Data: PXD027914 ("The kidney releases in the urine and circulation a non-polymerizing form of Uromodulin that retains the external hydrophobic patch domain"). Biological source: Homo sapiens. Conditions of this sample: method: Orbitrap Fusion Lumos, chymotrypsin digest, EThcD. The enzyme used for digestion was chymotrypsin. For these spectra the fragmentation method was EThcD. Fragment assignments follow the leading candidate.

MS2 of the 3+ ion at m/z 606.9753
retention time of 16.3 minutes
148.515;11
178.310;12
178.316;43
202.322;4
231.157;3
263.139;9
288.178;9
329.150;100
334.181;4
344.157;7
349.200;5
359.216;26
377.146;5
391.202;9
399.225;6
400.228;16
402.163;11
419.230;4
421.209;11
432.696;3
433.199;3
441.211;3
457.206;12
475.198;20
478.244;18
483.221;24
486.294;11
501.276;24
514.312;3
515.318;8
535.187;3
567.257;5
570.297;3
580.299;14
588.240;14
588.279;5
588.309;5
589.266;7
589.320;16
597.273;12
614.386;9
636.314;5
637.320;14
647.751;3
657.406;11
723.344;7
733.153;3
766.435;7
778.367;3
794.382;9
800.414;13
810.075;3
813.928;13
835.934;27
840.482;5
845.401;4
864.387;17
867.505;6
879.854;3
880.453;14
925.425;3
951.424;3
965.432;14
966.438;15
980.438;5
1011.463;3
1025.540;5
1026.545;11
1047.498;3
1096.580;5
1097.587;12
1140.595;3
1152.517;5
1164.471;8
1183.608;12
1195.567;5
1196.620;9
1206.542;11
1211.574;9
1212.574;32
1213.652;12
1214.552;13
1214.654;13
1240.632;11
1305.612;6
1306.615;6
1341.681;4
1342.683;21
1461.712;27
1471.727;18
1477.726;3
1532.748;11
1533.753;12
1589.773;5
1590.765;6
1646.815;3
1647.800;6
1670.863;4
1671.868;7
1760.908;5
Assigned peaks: 925.425 -> y(9); 1477.726 -> y(14); 349.200 -> z(3) +KAF; 478.244 -> z(4) +E; 636.314 -> z(6) +GT; 723.344 -> z(7) +S; 794.382 -> z(8) +A; 980.438 -> z(10) +AD; 1206.542 -> z(12) +EP; 1305.612 -> z(13) +V; 1461.712 -> z(14) +R; 1532.748 -> z(15) +A; 1589.773 -> z(16) +G; 231.157 -> c(2) +RG; 288.178 -> c(3) +G; 359.216 -> c(4) +A; 515.318 -> c(5) +R; 614.386 -> c(6) +V; 840.482 -> c(8) +EP; 1026.545 -> c(10) +AD; 1097.587 -> c(11) +A; 1342.683 -> c(14) +SGT; 1471.727 -> c(15) +E; 800.414 -> c(16)++ +K; 1670.863 -> c(17) +A; 835.934 -> c(17)++; 580.299 -> z(5)+H; 637.320 -> z(6)+H; 1306.615 -> z(13)+H; 1533.753 -> z(15)+H; 1647.800 -> z(17)+H; 514.312 -> c(5)-H; 1025.540 -> c(10)-H; 1096.580 -> c(11)-H; 1183.608 -> c(12)-H; 1240.632 -> c(13)-H; 1341.681 -> c(14)-H; 1590.765 -> z(16) isotope; 1671.868 -> c(17) isotope
Putative IDs:
  RGGARVEPADASGTEKAF	99%
Formula: C76H123N25O27; Theoretical neutral mass: 1817.9020 Da; Protein: 4-trimethylaminobutyraldehyde dehydrogenase (ALDH9A1, P49189); Order not fixed by the main ion series: R1-G2, E7-P8, G13-T14